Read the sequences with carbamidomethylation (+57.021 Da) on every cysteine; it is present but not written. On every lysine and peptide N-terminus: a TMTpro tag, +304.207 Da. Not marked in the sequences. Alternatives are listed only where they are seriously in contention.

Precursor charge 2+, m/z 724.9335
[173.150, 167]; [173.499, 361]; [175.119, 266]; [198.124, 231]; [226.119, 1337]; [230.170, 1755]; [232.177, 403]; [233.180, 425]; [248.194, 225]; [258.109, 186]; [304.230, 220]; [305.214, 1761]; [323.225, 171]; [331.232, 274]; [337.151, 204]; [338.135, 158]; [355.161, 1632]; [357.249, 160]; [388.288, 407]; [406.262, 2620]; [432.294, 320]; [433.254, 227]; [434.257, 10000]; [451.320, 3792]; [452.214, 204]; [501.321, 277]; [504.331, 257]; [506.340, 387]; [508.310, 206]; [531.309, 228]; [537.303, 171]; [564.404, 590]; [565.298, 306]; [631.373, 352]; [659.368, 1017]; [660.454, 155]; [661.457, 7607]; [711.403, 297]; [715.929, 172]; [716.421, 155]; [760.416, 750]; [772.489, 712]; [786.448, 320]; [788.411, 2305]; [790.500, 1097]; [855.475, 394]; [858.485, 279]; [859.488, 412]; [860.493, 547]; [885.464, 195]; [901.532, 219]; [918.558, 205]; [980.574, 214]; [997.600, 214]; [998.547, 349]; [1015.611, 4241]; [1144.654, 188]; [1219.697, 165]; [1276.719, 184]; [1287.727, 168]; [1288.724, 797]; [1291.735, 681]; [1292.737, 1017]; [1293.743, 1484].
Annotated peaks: 198.12 -> int PQ-CO, 226.12 -> int PQ, 258.11 -> int QE, 305.21 -> whole tag, 337.15 -> int PQE-H2O, 355.16 -> int PQE, 406.26 -> a1, 434.26 -> b1, 451.32 -> y1, 452.21 -> int PQEP, 508.31 -> y6^2, 531.31 -> b2, 564.40 -> y2, 565.30 -> int PQEPL, 631.37 -> a3, 659.37 -> b3, 661.46 -> y3, 715.93 -> precursor-H2O^2, 716.42 -> precursor-NH3^2, 760.42 -> a4, 772.49 -> y4-H2O, 788.41 -> b4, 790.50 -> y4, 885.46 -> b5, 901.53 -> y5-NH3, 918.56 -> y5, 997.60 -> y6-H2O, 998.55 -> b6, 1015.61 -> y6
Possible identities:
#1 EPQEPLK: 99%
Modifications: only the fixed ones; Chemical formula: C53[13C]14H111N11[15N]4O19; Calculated monoisotopic mass: 1447.8532 Da; Intensity explained: 75%; Backbone bonds with an ion: 6 of 6; From protein: Protein bassoon (Bsn, O88778); Protein positions: 1345-1351; Neutral mass: 1447.852 Da; Stretches of unproven order: none

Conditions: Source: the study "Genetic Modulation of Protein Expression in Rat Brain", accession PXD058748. The sample was obtained from Rattus norvegicus. Experimental condition: material: whole brain. The proteins underwent trypsin digestion. Instrument: Orbitrap Fusion, HCD.